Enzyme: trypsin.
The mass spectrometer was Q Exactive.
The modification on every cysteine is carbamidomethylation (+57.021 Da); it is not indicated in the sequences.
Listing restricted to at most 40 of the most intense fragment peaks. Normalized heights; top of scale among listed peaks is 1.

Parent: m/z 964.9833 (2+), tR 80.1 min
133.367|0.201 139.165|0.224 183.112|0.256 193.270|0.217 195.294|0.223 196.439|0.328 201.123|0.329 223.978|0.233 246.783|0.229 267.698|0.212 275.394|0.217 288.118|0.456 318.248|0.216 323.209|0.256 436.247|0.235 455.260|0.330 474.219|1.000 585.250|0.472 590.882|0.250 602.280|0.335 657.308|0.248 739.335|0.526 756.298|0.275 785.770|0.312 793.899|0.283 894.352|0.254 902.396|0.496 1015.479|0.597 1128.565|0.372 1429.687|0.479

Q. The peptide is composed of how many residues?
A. The peptide has 17 residues.

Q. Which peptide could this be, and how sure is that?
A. VTEGLSDVILYHQPDDK - 99%

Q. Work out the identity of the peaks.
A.
  183.112 b2-H2O
  201.123 b2
  288.118 int TEG
  474.219 y4
  585.250 y5-NH3
  602.280 y5
  739.335 y6
  902.396 y7
  1015.479 y8
  1128.565 y9
  1429.687 y12